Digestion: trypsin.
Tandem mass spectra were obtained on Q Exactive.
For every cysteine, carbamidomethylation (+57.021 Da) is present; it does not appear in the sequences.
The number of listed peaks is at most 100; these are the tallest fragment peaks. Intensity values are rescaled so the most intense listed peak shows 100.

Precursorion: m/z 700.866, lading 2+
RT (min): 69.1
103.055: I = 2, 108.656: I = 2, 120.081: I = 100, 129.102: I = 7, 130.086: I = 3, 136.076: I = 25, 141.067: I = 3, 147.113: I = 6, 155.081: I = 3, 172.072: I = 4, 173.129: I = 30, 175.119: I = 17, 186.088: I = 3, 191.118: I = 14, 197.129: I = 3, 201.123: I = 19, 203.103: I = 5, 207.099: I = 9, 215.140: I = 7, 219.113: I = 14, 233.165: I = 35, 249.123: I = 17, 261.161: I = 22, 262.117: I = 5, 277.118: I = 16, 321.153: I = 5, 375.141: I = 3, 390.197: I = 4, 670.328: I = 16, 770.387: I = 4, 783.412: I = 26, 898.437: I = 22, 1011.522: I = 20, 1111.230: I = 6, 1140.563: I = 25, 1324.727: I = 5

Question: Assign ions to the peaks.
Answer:
- 175.119: y1
- 670.328: y5
- 783.412: y6
- 898.437: y7
- 1011.522: y8
- 1140.563: y9
- 261.161: b2
- 390.197: b3
- 321.153: y2-NH3
- 233.165: a2
- 186.088: internal-NA
- 249.123: internal-FE-CO
- 262.117: internal-FN
- 277.118: internal-FE
- 120.081: F immonium
- 136.076: Y immonium

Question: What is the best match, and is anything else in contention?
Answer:
1) IFELDIFNAYR (firm)

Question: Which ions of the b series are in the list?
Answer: b2 and b3.